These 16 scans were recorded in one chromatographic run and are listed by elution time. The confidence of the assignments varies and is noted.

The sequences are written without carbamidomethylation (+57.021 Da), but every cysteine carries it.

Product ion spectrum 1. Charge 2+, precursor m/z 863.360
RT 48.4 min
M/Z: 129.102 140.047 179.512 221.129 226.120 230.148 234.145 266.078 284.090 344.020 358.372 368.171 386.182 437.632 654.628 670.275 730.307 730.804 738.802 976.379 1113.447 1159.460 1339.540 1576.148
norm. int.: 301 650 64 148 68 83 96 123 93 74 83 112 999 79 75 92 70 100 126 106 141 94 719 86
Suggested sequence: TFHPEHFTCSSCSK picked at isotope +1
Match confidence: 90%
Formula: C73H105N21O24S2
Theoretical neutral mass: 1723.7083 Da
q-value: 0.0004
Peak assignments: y1-H2O = 129.10, a2 = 221.13, y2 = 234.15, b3-H2O = 368.17, b3 = 386.18, y11^2+ = 670.28, y12^2+ = 738.80, y8 = 976.38, y9 = 1113.45, y11 = 1339.54

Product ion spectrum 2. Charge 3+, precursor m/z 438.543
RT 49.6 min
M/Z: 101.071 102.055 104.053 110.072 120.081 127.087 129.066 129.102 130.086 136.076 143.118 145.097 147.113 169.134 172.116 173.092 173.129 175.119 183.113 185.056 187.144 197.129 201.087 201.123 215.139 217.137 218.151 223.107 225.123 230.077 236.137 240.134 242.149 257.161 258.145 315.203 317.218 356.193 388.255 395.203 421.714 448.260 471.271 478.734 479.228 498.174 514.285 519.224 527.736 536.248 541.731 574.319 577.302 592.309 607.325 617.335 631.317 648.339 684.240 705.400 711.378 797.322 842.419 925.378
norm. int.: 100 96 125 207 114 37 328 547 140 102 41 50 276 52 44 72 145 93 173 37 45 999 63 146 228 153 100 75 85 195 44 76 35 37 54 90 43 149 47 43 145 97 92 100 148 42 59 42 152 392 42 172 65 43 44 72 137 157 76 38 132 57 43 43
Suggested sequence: EIN(+0.98)NMHGELQK
Match confidence: 55%
Alternatives: EINN(+0.98)MHGELQK (prob. 45%)
Peak assignments (first sequence): imm Q = 101.07, a1 = 102.06, imm M = 104.05, imm H = 110.07, y1-H2O = 129.10, y1-NH3 = 130.09, y1 = 147.11, a2 = 215.14, b2-H2O = 225.12, y2-H2O = 257.16, y2-NH3 = 258.15, y6^2+ = 356.19, y3 = 388.26, y7^2+ = 421.71, y8^2+ = 478.73, int N(+0.98)NMH = 498.17, y9-NH3^2+ = 527.74, y9^2+ = 536.25, y5 = 574.32, y6 = 711.38, b7 = 797.32, y7 = 842.42

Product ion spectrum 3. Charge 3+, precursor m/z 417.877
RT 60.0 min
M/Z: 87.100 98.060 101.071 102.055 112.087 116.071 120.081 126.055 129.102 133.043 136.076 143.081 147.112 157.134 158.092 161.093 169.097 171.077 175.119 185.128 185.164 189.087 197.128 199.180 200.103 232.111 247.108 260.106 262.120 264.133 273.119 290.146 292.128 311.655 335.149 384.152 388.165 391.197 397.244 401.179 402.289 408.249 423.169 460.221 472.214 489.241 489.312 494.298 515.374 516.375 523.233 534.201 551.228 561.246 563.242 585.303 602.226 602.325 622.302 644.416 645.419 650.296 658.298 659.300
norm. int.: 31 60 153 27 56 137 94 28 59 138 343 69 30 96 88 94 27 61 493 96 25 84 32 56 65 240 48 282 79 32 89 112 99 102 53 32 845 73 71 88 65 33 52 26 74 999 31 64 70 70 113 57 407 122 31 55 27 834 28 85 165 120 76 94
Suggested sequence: CVQYVLAQDR
Match confidence: 99%
Formula: C53H86N16O17S
Theoretical neutral mass: 1250.6078 Da
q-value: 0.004
Peak assignments: imm Q = 101.07, imm R-NH3 = 112.09, a1 = 133.04, imm Y = 136.08, int LA-CO = 157.13, y1-NH3 = 158.09, y1 = 175.12, int LA = 185.13, int AQ = 200.10, a2 = 232.11, b2 = 260.11, int QY-CO = 264.13, y2-NH3 = 273.12, y2 = 290.15, int QY = 292.13, b3 = 388.17, int VQY = 391.20, y3-NH3 = 401.18, y4-NH3 = 472.21, y4 = 489.24, a4 = 523.23, b4-NH3 = 534.20, b4 = 551.23, y5-NH3 = 585.30, y5 = 602.33, a5 = 622.30, b5 = 650.30

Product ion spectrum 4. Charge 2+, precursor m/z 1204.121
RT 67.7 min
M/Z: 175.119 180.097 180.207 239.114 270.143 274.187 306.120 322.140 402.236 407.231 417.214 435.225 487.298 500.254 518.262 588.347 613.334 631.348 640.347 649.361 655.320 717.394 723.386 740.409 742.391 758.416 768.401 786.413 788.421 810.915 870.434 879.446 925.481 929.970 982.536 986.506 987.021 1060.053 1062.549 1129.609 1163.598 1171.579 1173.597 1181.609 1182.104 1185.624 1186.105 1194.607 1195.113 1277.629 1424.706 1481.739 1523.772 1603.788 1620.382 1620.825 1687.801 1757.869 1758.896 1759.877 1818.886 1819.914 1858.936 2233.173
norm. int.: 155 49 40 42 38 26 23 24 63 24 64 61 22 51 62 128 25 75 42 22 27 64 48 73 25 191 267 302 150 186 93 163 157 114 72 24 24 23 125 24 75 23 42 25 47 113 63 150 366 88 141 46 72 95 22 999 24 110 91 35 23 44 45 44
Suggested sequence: LSSFLTHPVFNTHHAETNVVR picked at isotope +1
Match confidence: 99%
Formula: C108H164N32O31
Theoretical neutral mass: 2405.2240 Da
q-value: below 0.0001
Peak assignments: y1 = 175.12, int TH = 239.11, b3-H2O = 270.14, y2 = 274.19, int SSF = 322.14, a4 = 407.23, b4-H2O = 417.21, b4 = 435.23, y4 = 487.30, y5 = 588.35, b6-H2O = 631.35, b6 = 649.36, y6 = 717.39, a7 = 758.42, b7-H2O = 768.40, b7 = 786.41, y7 = 788.42, y14^2+ = 810.92, y15-H2O^2+ = 870.43, y15^2+ = 879.45, y8 = 925.48, y16^2+ = 929.97, b9 = 982.54, y17^2+ = 986.51, y18^2+ = 1060.05, y9 = 1062.55, b10 = 1129.61, y10 = 1163.60, parent-H2O^2+ = 1194.61, parent-NH3^2+ = 1195.11, y11 = 1277.63, y12 = 1424.71, b13 = 1481.74, y13 = 1523.77, y14-NH3 = 1603.79, y14 = 1620.83, y15 = 1757.87, b16 = 1818.89, y16 = 1858.94

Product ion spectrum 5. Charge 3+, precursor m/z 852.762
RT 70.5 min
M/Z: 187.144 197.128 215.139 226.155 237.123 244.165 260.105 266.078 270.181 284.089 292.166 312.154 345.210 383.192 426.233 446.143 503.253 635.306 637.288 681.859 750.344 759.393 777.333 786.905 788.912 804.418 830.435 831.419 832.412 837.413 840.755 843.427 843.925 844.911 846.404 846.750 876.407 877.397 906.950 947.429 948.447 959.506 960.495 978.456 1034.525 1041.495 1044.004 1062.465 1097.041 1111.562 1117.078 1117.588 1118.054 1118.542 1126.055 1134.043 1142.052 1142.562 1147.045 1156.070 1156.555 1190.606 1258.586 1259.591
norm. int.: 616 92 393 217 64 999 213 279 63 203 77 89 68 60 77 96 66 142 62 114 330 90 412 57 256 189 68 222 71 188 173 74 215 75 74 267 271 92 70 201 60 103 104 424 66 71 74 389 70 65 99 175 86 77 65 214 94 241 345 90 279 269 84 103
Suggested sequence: TYRVDDIDWNKRPNSTFTTPK picked at isotope +2
Match confidence: 85%
Formula: C113H172N32O36
Theoretical neutral mass: 2553.2612 Da
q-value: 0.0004
Peak assignments: y2-H2O = 226.16, a2 = 237.12, y2 = 244.17, y3 = 345.21, b4-NH3 = 503.25, b5 = 635.31, b6 = 750.34, y13^2+ = 788.91, y14-H2O^2+ = 837.41, parent-NH3^3+ = 846.40, y16^2+ = 960.50, b8 = 978.46, b18-NH3^2+ = 1097.04, b19-H2O^2+ = 1147.05, b19^2+ = 1156.07

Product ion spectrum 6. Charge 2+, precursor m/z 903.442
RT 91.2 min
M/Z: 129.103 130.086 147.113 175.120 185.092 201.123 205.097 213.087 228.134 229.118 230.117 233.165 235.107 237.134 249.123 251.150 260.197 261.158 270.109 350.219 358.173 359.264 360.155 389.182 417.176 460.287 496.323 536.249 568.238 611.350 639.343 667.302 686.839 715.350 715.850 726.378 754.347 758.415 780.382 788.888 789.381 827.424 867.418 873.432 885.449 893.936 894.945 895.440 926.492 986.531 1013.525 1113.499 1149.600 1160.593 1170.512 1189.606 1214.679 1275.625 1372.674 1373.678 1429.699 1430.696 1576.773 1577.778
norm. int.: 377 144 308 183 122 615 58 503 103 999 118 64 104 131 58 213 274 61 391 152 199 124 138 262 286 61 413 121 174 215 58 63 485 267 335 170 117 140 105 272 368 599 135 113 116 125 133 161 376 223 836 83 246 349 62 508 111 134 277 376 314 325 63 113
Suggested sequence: VEFGPDFSVTDDHVIK picked at isotope +1
Match confidence: 99%
Formula: C82H121N19O27
Theoretical neutral mass: 1803.8679 Da
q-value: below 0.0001
Peak assignments: y1-H2O = 129.10, y1-NH3 = 130.09, y1 = 147.11, int PD-CO = 185.09, a2 = 201.12, int FG = 205.10, int PD = 213.09, b2 = 229.12, int FS = 235.11, int HV = 237.13, y2 = 260.20, int GPD = 270.11, int HVI = 350.22, b3-H2O = 358.17, y3 = 359.26, int PDF = 360.16, int FGPD = 417.18, y4 = 496.32, y5 = 611.35, y12^2+ = 686.84, y13^2+ = 715.35, y13^2+ isotope = 715.85, y6 = 726.38, y14^2+ = 788.89, y7 = 827.42, parent-H2O^2+ = 893.94, y8 = 926.49, y9 = 1013.53, y10 = 1160.59, y11 = 1275.63, y12 = 1372.67, y12 isotope = 1373.68, y13 = 1429.70, y13 isotope = 1430.70, y14 = 1576.77, y14 isotope = 1577.78

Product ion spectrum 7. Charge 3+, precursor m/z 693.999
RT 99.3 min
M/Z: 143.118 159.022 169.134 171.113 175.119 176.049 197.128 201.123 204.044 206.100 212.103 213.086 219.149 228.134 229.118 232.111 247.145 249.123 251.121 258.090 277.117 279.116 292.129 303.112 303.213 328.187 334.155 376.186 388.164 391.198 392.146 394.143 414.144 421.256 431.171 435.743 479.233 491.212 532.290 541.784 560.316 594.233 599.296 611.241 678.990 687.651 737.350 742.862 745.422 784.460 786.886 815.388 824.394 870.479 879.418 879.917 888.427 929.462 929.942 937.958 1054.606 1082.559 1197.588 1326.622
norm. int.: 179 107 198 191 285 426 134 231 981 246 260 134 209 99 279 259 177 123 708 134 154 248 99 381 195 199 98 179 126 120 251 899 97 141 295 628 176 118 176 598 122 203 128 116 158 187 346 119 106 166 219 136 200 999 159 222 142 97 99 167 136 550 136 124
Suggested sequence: EGSVVGSHEDVGEHKRDNK picked at isotope +1
Match confidence: 55%
Peak assignments: y9^2+ = 541.78, y10^2+ = 599.30, parent-H2O^3+ = 687.65, y17-H2O^2+ = 937.96, y9 = 1082.56, y10 = 1197.59, y11 = 1326.62

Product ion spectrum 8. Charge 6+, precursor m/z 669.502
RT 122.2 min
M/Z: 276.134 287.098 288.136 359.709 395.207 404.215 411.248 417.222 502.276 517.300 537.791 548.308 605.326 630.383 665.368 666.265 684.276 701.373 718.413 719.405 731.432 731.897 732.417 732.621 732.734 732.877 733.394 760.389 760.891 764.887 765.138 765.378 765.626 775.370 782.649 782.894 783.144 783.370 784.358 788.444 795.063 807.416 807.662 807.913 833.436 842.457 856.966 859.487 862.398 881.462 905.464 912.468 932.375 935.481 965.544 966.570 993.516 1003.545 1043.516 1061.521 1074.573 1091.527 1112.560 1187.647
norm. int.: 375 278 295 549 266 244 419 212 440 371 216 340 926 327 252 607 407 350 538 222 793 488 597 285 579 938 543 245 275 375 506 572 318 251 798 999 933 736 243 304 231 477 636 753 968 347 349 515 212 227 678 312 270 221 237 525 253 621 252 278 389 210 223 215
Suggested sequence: FAGFCTVVAEGACEAKDPLCIHIFQLAGIDLGHHVR picked at isotope +3
Match confidence: 90%
Formula: C178H274N50O50S3
Theoretical neutral mass: 4007.9597 Da
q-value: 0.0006
Peak assignments: b3 = 276.13, y6^2+ = 359.71, y3 = 411.25, y7^2+ = 417.22, y9^2+ = 502.28, y10^2+ = 537.79, y4 = 548.31, y5 = 605.33, b6-H2O = 666.27, b6 = 684.28, y6-NH3 = 701.37, y6 = 718.41, y13^2+ = 731.90, y19^3+ = 732.73, y14^2+ = 788.44, y7 = 833.44, y15^2+ = 856.97, y17^2+ = 993.52, y9 = 1003.55, y10 = 1074.57, y11 = 1187.65

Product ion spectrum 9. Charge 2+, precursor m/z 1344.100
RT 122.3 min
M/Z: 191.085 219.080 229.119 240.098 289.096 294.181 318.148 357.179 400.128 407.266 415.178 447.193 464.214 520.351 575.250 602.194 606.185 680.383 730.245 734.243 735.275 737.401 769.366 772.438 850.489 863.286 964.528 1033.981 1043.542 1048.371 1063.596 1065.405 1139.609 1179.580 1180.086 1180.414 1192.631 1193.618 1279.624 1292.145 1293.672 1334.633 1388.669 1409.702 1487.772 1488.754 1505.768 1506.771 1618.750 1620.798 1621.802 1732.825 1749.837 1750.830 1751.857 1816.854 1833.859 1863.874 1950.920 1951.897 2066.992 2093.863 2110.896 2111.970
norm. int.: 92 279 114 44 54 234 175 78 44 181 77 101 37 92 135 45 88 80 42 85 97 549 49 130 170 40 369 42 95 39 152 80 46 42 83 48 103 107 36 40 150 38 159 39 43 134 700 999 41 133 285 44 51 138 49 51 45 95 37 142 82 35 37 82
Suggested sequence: SMVEQCSNEDPDTEVNLGCLLFK picked at isotope +2
Match confidence: 99%
Formula: C111H177N29O42S3
Theoretical neutral mass: 2684.1768 Da
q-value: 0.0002
Peak assignments: a2 = 191.09, b2 = 219.08, int VE = 229.12, int QC = 289.10, y2 = 294.18, b3 = 318.15, int VEQ = 357.18, y3 = 407.27, b4 = 447.19, y4 = 520.35, b5 = 575.25, y5 = 680.38, b6 = 735.28, y6 = 737.40, y7 = 850.49, y8 = 964.53, b9-NH3 = 1048.37, y9 = 1063.60, b9 = 1065.41, b10 = 1180.41, y10 = 1192.63, y11 = 1293.67, y13-H2O = 1487.77, y13-NH3 = 1488.75, y13 = 1505.77, y13 isotope = 1506.77, y14 = 1620.80, y14 isotope = 1621.80, y15-NH3 = 1732.83, y15 = 1749.84, y15 isotope = 1750.83, y16 = 1863.87, y17 = 1950.92

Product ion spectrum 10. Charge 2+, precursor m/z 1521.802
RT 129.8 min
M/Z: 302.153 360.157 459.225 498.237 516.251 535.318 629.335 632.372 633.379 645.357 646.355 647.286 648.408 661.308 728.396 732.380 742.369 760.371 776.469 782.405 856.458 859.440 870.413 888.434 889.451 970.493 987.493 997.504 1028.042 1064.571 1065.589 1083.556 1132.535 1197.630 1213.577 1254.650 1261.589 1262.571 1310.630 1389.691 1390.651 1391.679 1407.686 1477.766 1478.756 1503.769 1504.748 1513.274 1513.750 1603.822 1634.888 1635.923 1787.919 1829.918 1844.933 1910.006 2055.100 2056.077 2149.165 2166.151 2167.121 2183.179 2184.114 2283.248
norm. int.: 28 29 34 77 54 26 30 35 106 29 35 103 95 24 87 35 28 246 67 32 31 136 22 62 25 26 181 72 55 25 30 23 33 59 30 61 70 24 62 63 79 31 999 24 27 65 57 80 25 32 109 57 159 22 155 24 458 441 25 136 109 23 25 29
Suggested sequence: MGLVDMLVQPLGPGLLPPSENTHQQLEK picked at isotope +1
Match confidence: 99%
Formula: C134H221N35O41S2
Theoretical neutral mass: 3040.5726 Da
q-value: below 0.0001
Peak assignments: b3 = 302.15, int DML = 360.16, int LVDM = 459.23, b5-H2O = 498.24, b5 = 516.25, y5 = 645.36, y5 isotope = 646.36, b6 = 647.29, a7 = 732.38, b7-H2O = 742.37, b7 = 760.37, y6 = 782.41, b8 = 859.44, b9 = 987.49, y8 = 997.50, y19^2+ = 1028.04, y20-NH3^2+ = 1083.56, b11 = 1197.63, y10 = 1213.58, b12 = 1254.65, y11 = 1310.63, y12-H2O = 1389.69, y12-NH3 = 1390.65, b14-NH3 = 1391.68, y12 = 1407.69, b16 = 1634.89, y16 = 1787.92, y17 = 1844.93, y19 = 2055.10

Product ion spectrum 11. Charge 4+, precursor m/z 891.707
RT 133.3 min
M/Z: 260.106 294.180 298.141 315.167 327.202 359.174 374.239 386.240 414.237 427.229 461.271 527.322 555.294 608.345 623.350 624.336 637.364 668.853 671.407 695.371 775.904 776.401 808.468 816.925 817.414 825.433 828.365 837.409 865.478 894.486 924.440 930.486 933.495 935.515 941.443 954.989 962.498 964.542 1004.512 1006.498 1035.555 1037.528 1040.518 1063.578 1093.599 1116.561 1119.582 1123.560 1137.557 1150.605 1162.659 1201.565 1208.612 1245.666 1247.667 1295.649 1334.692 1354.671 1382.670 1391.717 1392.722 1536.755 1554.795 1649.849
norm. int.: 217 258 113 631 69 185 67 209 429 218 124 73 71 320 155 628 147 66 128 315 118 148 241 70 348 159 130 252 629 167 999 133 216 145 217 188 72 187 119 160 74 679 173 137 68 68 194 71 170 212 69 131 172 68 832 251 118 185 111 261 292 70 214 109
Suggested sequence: SLNVLSNNEFHVPVVMQVYGSPLISNDNTVFK picked at isotope +2
Match confidence: 99%
Formula: C160H249N41O49S
Theoretical neutral mass: 3560.7974 Da
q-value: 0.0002
Peak assignments: int MQ = 260.11, y2 = 294.18, b3-NH3 = 298.14, b3 = 315.17, int LNV = 327.20, int VMQ = 359.17, a4 = 386.24, b4 = 414.24, b5 = 527.32, int PVVMQ = 555.29, y5 = 608.35, y11^2+ = 624.34, b14^2+ = 775.90, b14^2+ isotope = 776.40, b15-NH3^2+ = 816.93, b15^2+ = 825.43, y7 = 837.41, y8 = 924.44, b17^2+ = 954.99, b18^2+ = 1004.51, y18^2+ = 1006.50, y9 = 1037.53, y10 = 1150.61, y11 = 1247.67, y12 = 1334.69, b12 = 1354.67, y13 = 1391.72, y13 isotope = 1392.72, y14-H2O = 1536.76, y14 = 1554.80, b15 = 1649.85

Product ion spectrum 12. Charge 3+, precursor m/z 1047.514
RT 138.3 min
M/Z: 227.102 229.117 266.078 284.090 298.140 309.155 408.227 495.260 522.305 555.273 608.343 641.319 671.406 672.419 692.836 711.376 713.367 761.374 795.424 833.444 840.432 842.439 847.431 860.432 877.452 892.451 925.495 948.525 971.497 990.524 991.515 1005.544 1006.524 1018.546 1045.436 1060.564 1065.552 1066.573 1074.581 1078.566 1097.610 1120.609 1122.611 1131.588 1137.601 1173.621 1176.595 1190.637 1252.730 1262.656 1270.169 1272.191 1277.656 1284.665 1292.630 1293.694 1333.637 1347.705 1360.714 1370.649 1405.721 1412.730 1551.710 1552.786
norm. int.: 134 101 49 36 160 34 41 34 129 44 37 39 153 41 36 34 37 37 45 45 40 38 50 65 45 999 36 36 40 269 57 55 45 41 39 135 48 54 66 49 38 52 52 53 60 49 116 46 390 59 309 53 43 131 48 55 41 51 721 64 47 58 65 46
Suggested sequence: FVANGQFIPVGATWVEMDGNIPSGESFIR picked at isotope +2
Match confidence: 40%
Alternatives: FVAN(+0.98)GQFIPVGATWVEMDGNIPSGESFIR picked at isotope +1 (prob. 15%)
Peak assignments (first sequence): y4 = 522.31, b8-NH3 = 860.43, b8 = 877.45, y8 = 892.45, y9 = 1005.54, y11 = 1176.60, b13-H2O = 1284.67, y14 = 1551.71

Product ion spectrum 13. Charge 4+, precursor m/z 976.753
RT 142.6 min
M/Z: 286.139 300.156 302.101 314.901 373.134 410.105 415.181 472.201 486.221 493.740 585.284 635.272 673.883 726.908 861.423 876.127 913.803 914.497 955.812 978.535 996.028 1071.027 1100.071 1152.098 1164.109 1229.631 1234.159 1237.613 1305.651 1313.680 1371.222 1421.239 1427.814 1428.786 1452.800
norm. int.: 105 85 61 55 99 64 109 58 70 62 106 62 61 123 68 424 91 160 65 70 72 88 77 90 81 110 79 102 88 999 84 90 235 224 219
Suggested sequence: DAIDAVYLTTTLPAMQEDLLAALDNKNPSIKEETAK picked at isotope +1
Match confidence: 90%
Formula: C170H280N42O60S
Theoretical neutral mass: 3901.9871 Da
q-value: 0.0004
Peak assignments: int DAV = 286.14, b3 = 300.16, int QED = 373.13, b4 = 415.18, b5 = 486.22, b6 = 585.28, b8 = 861.42, y24^3+ = 876.13, y25^3+ = 913.80, y20^2+ = 1100.07, y21^2+ = 1164.11, y22^2+ = 1229.63, y24^2+ = 1313.68

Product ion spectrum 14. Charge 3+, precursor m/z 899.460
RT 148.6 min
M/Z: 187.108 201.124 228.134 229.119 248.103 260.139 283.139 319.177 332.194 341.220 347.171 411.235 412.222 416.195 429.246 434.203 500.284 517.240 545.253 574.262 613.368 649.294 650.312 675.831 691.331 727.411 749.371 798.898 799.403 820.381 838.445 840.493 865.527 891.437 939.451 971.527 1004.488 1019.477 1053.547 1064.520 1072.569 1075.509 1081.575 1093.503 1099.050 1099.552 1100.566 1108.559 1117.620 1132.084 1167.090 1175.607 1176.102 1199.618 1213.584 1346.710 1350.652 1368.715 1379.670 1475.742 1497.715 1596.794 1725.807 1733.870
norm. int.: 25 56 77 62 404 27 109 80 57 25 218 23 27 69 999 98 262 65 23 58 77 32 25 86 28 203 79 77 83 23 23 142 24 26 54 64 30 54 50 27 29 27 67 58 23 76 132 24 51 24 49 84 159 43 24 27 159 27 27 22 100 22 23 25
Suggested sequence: (+43.01)-GFVSTGGLETTKEFVEMLNLAPGQK
Match confidence: 85%
Formula: C119H190N30O39S
Theoretical neutral mass: 2695.3527 Da
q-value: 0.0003
Peak assignments: int VS = 187.11, int VE-CO = 201.12, int LN = 228.13, int VE = 229.12, b2 = 248.10, int PGQ = 283.14, a3 = 319.18, y3 = 332.19, int LNL = 341.22, b3 = 347.17, y4-H2O = 411.24, y4-NH3 = 412.22, b4-H2O = 416.20, y4 = 429.25, b4 = 434.20, y5 = 500.28, b5-H2O = 517.24, b6-H2O = 574.26, y6 = 613.37, b7 = 649.29, b13^2+ = 675.83, y7 = 727.41, b14^2+ = 749.37, b15^2+ = 798.90, b15^2+ isotope = 799.40, y8 = 840.49, y9 = 971.53, y20-H2O^2+ = 1072.57, b11-H2O = 1075.51, y20^2+ = 1081.58, b11 = 1093.50, b20^2+ = 1099.05, y10 = 1100.57, y21^2+ = 1132.08, y22-NH3^2+ = 1167.09, y22^2+ = 1175.61, y22^2+ isotope = 1176.10, y12 = 1346.71, b13 = 1350.65, y13 = 1475.74, b14 = 1497.72, b15 = 1596.79, b16 = 1725.81

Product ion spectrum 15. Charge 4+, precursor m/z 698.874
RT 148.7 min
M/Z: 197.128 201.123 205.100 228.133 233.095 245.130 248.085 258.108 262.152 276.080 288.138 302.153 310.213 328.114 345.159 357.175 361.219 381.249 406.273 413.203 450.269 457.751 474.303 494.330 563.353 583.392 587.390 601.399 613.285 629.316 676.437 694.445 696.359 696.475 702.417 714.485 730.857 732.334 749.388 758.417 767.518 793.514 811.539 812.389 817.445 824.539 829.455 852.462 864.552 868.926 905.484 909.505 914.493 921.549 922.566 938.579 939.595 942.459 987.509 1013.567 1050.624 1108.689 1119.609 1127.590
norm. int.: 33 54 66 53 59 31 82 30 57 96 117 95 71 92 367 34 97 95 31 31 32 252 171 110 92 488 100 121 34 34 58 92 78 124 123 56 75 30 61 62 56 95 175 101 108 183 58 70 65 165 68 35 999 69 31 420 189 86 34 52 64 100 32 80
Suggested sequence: APVLISLVAGEAADN(+0.98)LENVPDDIIVSR picked at isotope +1
Match confidence: 65%
Alternatives: APVLISLVAGEAADNLEN(+0.98)VPDDIIVSR picked at isotope +1 (prob. 20%); APVLISLVAGEAADNLENVPDDIIVSR picked at isotope +2 (prob. 5%)
Peak assignments (first sequence): int VAG = 228.13, int AGE = 258.11, y2 = 262.15, int PVL = 310.21, int PDD = 328.11, int LEN = 357.18, y3 = 361.22, b4 = 381.25, y8^2+ = 457.75, y4 = 474.30, b5 = 494.33, b6-H2O = 563.35, y5 = 587.39, b7-H2O = 676.44, b7 = 694.45, y6 = 702.42, b8 = 793.51, y7 = 817.45, b9 = 864.55, y8 = 914.49, y9 = 1013.57, b11 = 1050.62, y10 = 1127.59

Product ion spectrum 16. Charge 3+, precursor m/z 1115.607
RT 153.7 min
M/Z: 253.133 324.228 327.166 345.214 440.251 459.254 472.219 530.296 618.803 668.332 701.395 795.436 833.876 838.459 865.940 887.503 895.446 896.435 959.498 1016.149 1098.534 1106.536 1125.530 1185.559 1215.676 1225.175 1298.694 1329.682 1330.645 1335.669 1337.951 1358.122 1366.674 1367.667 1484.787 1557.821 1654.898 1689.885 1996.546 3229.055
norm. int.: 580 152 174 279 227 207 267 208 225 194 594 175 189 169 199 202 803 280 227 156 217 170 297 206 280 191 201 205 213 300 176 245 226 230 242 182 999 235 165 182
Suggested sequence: LQPPSGSDLPPYNPILPASAITQVMLIANPTK picked at isotope +1
Match confidence: 90%
Formula: C152H247N37O45S
Theoretical neutral mass: 3342.7897 Da
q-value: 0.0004
Peak assignments: int PIL = 324.23, int PASA = 327.17, y3 = 345.21, int PASAI = 440.25, y4 = 459.25, int PPYN = 472.22, y5 = 530.30, y8 = 887.50, b9 = 895.45, y11 = 1215.68, y23^2+ = 1225.18, b13 = 1366.67, b13 isotope = 1367.67, y16 = 1654.90, b16 = 1689.89

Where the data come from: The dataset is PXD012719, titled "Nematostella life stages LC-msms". The sample was sourced from Nematostella vectensis. Proteins were digested with trypsin. Spectra were acquired by HCD fragmentation; the instrument was Q Exactive.